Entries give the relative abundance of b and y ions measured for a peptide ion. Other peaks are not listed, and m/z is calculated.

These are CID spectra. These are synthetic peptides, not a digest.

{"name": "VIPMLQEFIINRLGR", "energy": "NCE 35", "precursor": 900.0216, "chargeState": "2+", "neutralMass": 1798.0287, "mz": [310.213, 345.224, 421.272, 441.253, 494.806, 501.326, 554.337, 559.327, 615.369, 623.357, 679.899, 682.396, 727.913, 728.453, 745.419, 784.455, 793.945, 811.438, 841.537, 850.487, 958.507, 988.605, 1071.591, 1117.648, 1245.706, 1298.718, 1358.790, 1454.819, 1489.831, 1567.903, 1586.884, 1624.924], "intensity": [1, 2, 1, 2, 5, 2, 1, 3, 3, 3, 3, 2, 4, 6, 2, 5, 100, 5, 5, 12, 3, 10, 3, 4, 3, 3, 1, 4, 1, 1, 4, 5], "ion": ["b3+", "y3+", "y7++", "b4+", "y8++", "y4+", "b5+", "y9++", "y5+", "y10++", "y11++", "b6+", "b12++", "y6+", "y12++", "b13++", "y13++", "b7+", "y7+", "y14++", "b8+", "y8+", "b9+", "y9+", "y10+", "b11+", "y11+", "b12+", "y12+", "b13+", "y13+", "b14+"]}

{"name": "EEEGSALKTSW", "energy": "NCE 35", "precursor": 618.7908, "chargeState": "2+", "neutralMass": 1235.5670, "mz": [205.097, 259.092, 292.129, 353.200, 388.135, 393.177, 422.706, 425.227, 445.157, 473.230, 489.748, 516.746, 521.272, 532.189, 554.269, 603.226, 634.356, 705.393, 716.310, 792.425, 844.405, 849.446, 945.452, 978.489, 1032.484, 1107.532], "intensity": [33, 7, 23, 1, 4, 17, 1, 1, 1, 1, 10, 3, 100, 5, 2, 6, 53, 46, 16, 14, 10, 30, 12, 23, 38, 1], "ion": ["y1+", "b2+", "y2+", "y6++", "b3+", "y3+", "b8++", "y8++", "b4+", "b9++", "y9++", "b10++", "y4+", "b5+", "y10++", "b6+", "y5+", "y6+", "b7+", "y7+", "b8+", "y8+", "b9+", "y9+", "b10+", "y10+"]}

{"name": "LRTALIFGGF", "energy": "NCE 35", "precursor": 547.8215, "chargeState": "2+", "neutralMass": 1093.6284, "mz": [166.086, 223.108, 270.192, 278.184, 280.129, 371.240, 408.261, 427.198, 436.771, 442.277, 465.282, 491.279, 540.282, 555.361, 653.366, 668.445, 724.403, 815.514, 825.451, 872.535, 929.557, 981.552], "intensity": [15, 15, 6, 1, 17, 2, 4, 81, 3, 7, 29, 5, 18, 20, 4, 100, 1, 45, 5, 19, 23, 1], "ion": ["y1+", "y2+", "b2+", "b5++", "y3+", "b3+", "b7++", "y4+", "b8++", "b4+", "b9++", "y9++", "y5+", "b5+", "y6+", "b6+", "y7+", "b7+", "y8+", "b8+", "b9+", "y9+"]}

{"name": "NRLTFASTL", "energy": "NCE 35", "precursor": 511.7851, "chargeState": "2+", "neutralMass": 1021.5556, "mz": [233.150, 243.145, 271.151, 316.679, 320.182, 352.198, 384.235, 391.219, 395.714, 446.238, 454.764, 485.283, 538.287, 632.352, 639.335, 703.389, 752.419, 790.421, 891.468, 908.520], "intensity": [39, 1, 12, 1, 35, 7, 17, 13, 2, 68, 5, 73, 31, 48, 9, 100, 14, 68, 42, 1], "ion": ["y2+", "b4++", "b2+", "b5++", "y3+", "b6++", "b3+", "y4+", "b7++", "b8++", "y8++", "b4+", "y5+", "b5+", "y6+", "b6+", "y7+", "b7+", "b8+", "y8+"]}

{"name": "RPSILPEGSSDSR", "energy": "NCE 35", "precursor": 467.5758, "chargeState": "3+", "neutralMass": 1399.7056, "mz": [171.100, 175.119, 189.093, 254.161, 262.151, 276.125, 284.184, 304.635, 332.711, 341.193, 369.157, 377.178, 397.232, 417.683, 425.743, 454.277, 464.210, 474.225, 512.775, 530.767, 551.242, 567.361, 570.288, 574.283, 608.263, 664.414, 737.306, 793.457, 834.359, 850.478, 937.510], "intensity": [1, 3, 1, 1, 10, 4, 8, 4, 10, 1, 1, 6, 23, 100, 13, 13, 1, 2, 6, 5, 10, 65, 8, 1, 16, 1, 4, 5, 6, 2, 1], "ion": ["b3++", "y1+", "y3++", "b2+", "y2+", "y5++", "b5++", "y6++", "b6++", "b3+", "y7++", "y3+", "b7++", "y8++", "b8++", "b4+", "y4+", "y9++", "b10++", "y10++", "y5+", "b5+", "b11++", "y11++", "y6+", "b6+", "y7+", "b7+", "y8+", "b8+", "b9+"]}

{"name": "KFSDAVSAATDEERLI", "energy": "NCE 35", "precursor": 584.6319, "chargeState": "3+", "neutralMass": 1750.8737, "mz": [182.105, 201.147, 245.186, 275.137, 276.171, 330.190, 363.203, 368.187, 387.703, 401.287, 403.706, 438.227, 439.224, 473.746, 478.230, 489.748, 530.330, 547.262, 549.267, 552.780, 611.783, 648.335, 659.372, 676.304, 695.346, 735.367, 738.862, 754.355, 774.399, 806.404, 810.897, 812.397, 875.447, 877.441, 946.484, 978.489, 1017.521, 1093.516, 1104.553, 1222.559], "intensity": [1, 1, 3, 1, 1, 1, 1, 1, 1, 4, 1, 4, 5, 2, 1, 4, 6, 4, 2, 2, 4, 5, 6, 3, 1, 3, 1, 38, 6, 4, 100, 18, 5, 3, 1, 1, 1, 1, 1, 1], "ion": ["b3++", "y3++", "y2+", "b5++", "b2+", "y5++", "b3+", "b7++", "y6++", "y3+", "b8++", "y7++", "b9++", "y8++", "b4+", "b10++", "y4+", "b11++", "b5+", "y10++", "b12++", "b6+", "y5+", "b13++", "y13++", "b7+", "y14++", "b14++", "y6+", "b8+", "b15++", "y15++", "y7+", "b9+", "y8+", "b10+", "y9+", "b11+", "y10+", "b12+"]}

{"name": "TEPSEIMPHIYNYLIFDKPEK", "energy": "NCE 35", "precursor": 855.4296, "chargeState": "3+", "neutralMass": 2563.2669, "mz": [276.155, 328.150, 373.208, 382.203, 415.182, 495.287, 501.303, 544.225, 568.276, 616.330, 633.840, 657.309, 706.829, 715.372, 763.398, 771.914, 788.349, 788.361, 840.443, 844.903, 876.483, 885.402, 888.970, 901.445, 954.490, 974.979, 989.567, 1011.032, 1022.461, 1032.493, 1075.553, 1119.069, 1135.545, 1145.067, 1152.630, 1167.596, 1209.588, 1266.673, 1298.609, 1412.651, 1429.736], "intensity": [1, 1, 1, 1, 1, 1, 5, 2, 1, 1, 1, 1, 1, 1, 1, 1, 2, 2, 1, 1, 1, 1, 22, 1, 17, 1, 1, 19, 1, 3, 9, 9, 1, 1, 1, 100, 1, 1, 1, 1, 1], "ion": ["y2+", "b3+", "y3+", "y6++", "b4+", "y8++", "y4+", "b5+", "b10++", "y5+", "y10++", "b6+", "b12++", "y11++", "y6+", "y12++", "b7+", "b13++", "y13++", "b14++", "y7+", "b8+", "y14++", "b15++", "y15++", "b16++", "y8+", "y16++", "b9+", "b17++", "y17++", "y18++", "b10+", "b19++", "y9+", "y19++", "b20++", "y10+", "b11+", "b12+", "y11+"]}

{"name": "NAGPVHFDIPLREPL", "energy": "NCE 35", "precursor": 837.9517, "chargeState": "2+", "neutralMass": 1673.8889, "mz": [243.109, 340.162, 358.197, 362.182, 419.263, 439.230, 476.238, 514.298, 550.311, 576.289, 581.306, 618.840, 627.382, 659.357, 668.375, 716.901, 723.357, 723.878, 724.435, 745.412, 772.404, 780.930, 837.519, 838.384, 951.468, 952.546, 1048.521, 1099.615, 1161.605, 1236.674, 1317.706, 1335.742, 1432.795, 1446.749, 1489.816], "intensity": [1, 1, 1, 1, 1, 1, 1, 9, 1, 10, 2, 17, 3, 8, 2, 11, 27, 27, 100, 44, 18, 23, 1, 1, 39, 40, 1, 28, 3, 19, 2, 1, 2, 3, 1], "ion": ["b3+", "b4+", "y3+", "b7++", "y7++", "b5+", "b9++", "y4+", "y9++", "b6+", "b11++", "y10++", "y5+", "b12++", "y11++", "y12++", "b7+", "b13++", "y6+", "y13++", "b14++", "y14++", "y7+", "b8+", "b9+", "y8+", "b10+", "y9+", "b11+", "y10+", "b12+", "y11+", "y12+", "b13+", "y13+"]}

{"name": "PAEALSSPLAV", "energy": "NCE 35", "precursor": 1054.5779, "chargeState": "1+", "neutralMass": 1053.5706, "mz": [298.140, 302.207, 369.177, 399.260, 482.261, 486.292, 569.293, 573.324, 656.325, 686.408, 753.378, 757.445, 866.462, 886.488, 937.499, 957.525], "intensity": [2, 1, 18, 9, 25, 7, 17, 4, 41, 7, 5, 6, 24, 3, 100, 1], "ion": ["b3+", "y3+", "b4+", "y4+", "b5+", "y5+", "b6+", "y6+", "b7+", "y7+", "b8+", "y8+", "b9+", "y9+", "b10+", "y10+"]}

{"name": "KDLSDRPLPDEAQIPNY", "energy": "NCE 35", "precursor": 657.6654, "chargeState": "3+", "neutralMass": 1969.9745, "mz": [222.626, 244.129, 280.140, 296.124, 357.213, 358.190, 393.177, 444.245, 463.259, 506.261, 511.785, 559.272, 569.299, 633.820, 634.320, 669.338, 705.357, 706.862, 715.373, 733.368, 764.376, 789.910, 812.426, 834.399, 838.436, 864.434, 895.458, 921.947, 925.510, 949.426, 1022.563, 1046.479, 1137.590, 1159.563, 1266.632], "intensity": [1, 1, 1, 1, 1, 1, 24, 1, 1, 2, 1, 1, 1, 1, 1, 1, 1, 1, 1, 6, 1, 100, 1, 1, 3, 1, 14, 1, 1, 1, 1, 1, 1, 1, 1], "ion": ["b4++", "b2+", "b5++", "y2+", "b3+", "b6++", "y3+", "b4+", "b8++", "y4+", "b9++", "b5+", "b10++", "b11++", "y5+", "b12++", "y6+", "y12++", "b6+", "b13++", "y13++", "b14++", "b7+", "y7+", "b15++", "y15++", "b16++", "y16++", "b8+", "y8+", "b9+", "y9+", "b10+", "y10+", "b11+"]}

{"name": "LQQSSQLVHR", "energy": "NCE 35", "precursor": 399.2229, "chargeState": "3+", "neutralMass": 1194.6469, "mz": [156.593, 175.119, 206.127, 242.150, 262.669, 312.178, 326.698, 370.208, 370.214, 411.246, 413.730, 457.241, 477.759, 511.275, 524.330, 541.789, 544.273, 652.389, 672.331, 739.421, 785.415, 826.453], "intensity": [1, 2, 2, 25, 2, 7, 2, 5, 5, 10, 13, 1, 100, 1, 9, 16, 1, 1, 5, 1, 2, 1], "ion": ["y2++", "y1+", "y3++", "b2+", "y4++", "y2+", "y5++", "b3+", "y6++", "y3+", "y7++", "b4+", "y8++", "b9++", "y4+", "y9++", "b5+", "y5+", "b6+", "y6+", "b7+", "y7+"]}

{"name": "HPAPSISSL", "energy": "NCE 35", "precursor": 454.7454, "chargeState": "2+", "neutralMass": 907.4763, "mz": [132.102, 202.108, 219.134, 235.119, 302.166, 306.156, 306.166, 345.682, 389.198, 403.209, 419.250, 490.241, 506.282, 603.325, 603.335, 674.372, 690.357, 771.425, 777.389], "intensity": [10, 1, 57, 18, 6, 56, 56, 8, 21, 2, 10, 10, 1, 100, 100, 11, 88, 1, 91], "ion": ["y1+", "b4++", "y2+", "b2+", "b6++", "b3+", "y3+", "b7++", "b8++", "b4+", "y4+", "b5+", "y5+", "b6+", "y6+", "y7+", "b7+", "y8+", "b8+"]}